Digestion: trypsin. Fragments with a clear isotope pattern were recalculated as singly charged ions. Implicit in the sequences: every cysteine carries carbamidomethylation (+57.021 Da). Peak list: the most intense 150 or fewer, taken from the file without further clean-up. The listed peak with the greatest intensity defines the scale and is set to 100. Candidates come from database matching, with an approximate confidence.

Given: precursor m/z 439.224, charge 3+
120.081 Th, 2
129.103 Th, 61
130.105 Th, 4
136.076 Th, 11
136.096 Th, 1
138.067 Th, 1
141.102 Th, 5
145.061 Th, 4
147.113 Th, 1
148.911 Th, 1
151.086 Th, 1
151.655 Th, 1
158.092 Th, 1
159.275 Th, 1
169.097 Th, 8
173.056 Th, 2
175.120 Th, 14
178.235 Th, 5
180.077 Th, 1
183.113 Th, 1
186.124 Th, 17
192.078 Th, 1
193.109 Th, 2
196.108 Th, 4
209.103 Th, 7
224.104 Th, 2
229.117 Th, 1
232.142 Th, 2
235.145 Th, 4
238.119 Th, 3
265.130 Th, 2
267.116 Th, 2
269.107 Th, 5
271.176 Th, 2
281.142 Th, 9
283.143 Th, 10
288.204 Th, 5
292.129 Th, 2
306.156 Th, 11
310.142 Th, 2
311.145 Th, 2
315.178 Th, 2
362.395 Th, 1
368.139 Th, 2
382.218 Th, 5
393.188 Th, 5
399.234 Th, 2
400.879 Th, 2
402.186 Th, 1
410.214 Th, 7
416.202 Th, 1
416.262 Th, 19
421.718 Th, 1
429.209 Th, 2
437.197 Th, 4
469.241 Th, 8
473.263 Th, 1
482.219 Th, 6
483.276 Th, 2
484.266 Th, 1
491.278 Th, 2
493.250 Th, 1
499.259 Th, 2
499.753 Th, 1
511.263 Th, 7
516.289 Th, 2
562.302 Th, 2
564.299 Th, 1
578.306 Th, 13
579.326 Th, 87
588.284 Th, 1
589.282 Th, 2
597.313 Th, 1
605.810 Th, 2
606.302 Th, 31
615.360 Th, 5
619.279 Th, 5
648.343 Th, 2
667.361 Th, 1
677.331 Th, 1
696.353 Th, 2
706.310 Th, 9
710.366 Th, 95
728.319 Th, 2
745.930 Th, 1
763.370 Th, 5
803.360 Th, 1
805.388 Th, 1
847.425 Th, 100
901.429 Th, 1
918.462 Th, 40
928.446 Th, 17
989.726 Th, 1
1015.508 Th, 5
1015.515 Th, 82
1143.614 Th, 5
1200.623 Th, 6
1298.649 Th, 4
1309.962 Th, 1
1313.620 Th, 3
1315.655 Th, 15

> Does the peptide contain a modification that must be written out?
No.

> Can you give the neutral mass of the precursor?
1314.650 Da [(m/z − 1.00728) × 3].

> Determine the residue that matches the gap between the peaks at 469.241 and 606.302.
The interval measures 137.061 and matches histidine (H), residue mass 137.059.

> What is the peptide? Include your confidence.
#1 DGKPAHMYQIR (99%)

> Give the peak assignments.
Imm-Y 136.076, internal-PA-CO 141.102, a2 145.061, y1-NH3 158.092, internal-PA 169.097, b2 173.056, y1 175.120, internal-GK 186.124, internal-AH 209.103, internal-HM 269.107, y2-NH3 271.176, b3-H2O 283.143, y2 288.204, internal-YQ 292.129, internal-PAH 306.156, y3-NH3 399.234, y10+++ 400.879, y3 416.262, internal-PAHM 437.197, b5 469.241, y8-NH3++ 499.753, y4-NH3 562.302, a6 578.306, y4 579.326, b6-H2O 588.284, b6 606.302, y5 710.366, internal-PAHMYQ 728.319, y6 847.425, y7-NH3 901.429, y7 918.462, y8 1015.515, y9 1143.614, y10 1200.623, precursor 1315.655